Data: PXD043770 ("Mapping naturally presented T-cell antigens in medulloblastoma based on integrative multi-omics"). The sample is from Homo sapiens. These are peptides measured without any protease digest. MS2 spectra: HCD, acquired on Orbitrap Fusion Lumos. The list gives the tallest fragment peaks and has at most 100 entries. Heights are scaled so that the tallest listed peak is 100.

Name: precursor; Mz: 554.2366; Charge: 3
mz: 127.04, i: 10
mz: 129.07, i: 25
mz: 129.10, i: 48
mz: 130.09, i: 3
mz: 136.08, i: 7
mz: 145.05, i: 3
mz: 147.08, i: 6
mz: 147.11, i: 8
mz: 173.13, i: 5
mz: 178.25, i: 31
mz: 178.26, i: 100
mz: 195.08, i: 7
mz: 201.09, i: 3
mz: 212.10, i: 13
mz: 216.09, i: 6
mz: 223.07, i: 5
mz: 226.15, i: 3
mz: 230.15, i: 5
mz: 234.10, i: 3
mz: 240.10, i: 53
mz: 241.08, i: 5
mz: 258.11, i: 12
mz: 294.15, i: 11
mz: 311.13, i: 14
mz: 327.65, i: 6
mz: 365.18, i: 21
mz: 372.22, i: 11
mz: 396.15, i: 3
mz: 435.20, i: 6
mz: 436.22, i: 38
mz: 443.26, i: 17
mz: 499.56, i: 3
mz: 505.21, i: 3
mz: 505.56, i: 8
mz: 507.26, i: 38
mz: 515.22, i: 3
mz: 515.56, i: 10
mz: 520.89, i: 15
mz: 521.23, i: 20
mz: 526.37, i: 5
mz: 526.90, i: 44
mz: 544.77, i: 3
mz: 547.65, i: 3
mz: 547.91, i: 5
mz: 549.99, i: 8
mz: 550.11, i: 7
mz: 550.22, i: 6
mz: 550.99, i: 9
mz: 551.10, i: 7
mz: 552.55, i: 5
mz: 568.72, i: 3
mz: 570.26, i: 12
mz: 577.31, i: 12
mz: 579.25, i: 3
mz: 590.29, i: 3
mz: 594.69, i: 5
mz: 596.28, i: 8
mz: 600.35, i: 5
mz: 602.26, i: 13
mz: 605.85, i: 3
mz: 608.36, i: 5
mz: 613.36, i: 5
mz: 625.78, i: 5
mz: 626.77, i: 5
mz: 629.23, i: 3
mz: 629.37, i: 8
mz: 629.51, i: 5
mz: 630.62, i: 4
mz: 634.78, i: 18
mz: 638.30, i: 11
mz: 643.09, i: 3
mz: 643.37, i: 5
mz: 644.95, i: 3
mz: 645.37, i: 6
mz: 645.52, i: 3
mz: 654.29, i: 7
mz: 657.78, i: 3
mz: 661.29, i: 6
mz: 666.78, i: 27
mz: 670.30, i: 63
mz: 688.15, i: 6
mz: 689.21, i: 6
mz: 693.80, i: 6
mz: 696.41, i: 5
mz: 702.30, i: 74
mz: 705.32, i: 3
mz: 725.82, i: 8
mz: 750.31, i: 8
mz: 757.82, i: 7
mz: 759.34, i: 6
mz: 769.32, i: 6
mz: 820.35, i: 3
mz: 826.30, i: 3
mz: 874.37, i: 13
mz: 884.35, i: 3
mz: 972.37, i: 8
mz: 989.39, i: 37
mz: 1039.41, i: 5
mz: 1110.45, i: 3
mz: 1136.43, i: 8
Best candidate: EQAERYDDM(+15.99)ASAMK
How sure: probable
Competing matches: -
Mods: oxidation on M9
Calculated mass: 1659.6869 Da
Share of listed intensity explained: 48%
Bonds covered: 9 of 13
From protein: 14-3-3 protein eta (YWHAH, Q04917)
Organism: Homo sapiens
Stretches of unproven order: E1-Q2, R5-Y6, S11-M13
Interpreted peaks: 129.10 y1-H2O, 130.09 y1-NH3, 136.08 immonium Y, 147.11 y1, 240.10 b2-H2O, 241.08 b2-NH3, 258.11 b2, 311.13 b3-H2O, 327.65 y6^2+, 435.20 internal RYD, 436.22 y4, 507.26 y5, 550.22 internal RYDD, 568.72 b9-H2O^2+, 570.26 y10-CH4SO^2+, 590.29 y6-CH4SO, 596.28 b5-H2O, 602.26 y10^2+, 634.78 y11-CH4SO^2+, 654.29 y6, 657.78 y11-H2O^2+, 666.78 y11^2+, 670.30 y12-CH4SO^2+, 702.30 y12^2+, 705.32 y7-CH4SO, 757.82 y13-NH3^2+, 759.34 b6-H2O, 769.32 y7, 820.35 y8-CH4SO, 874.37 b7-H2O, 884.35 y8, 989.39 b8-H2O, 1136.43 b9-H2O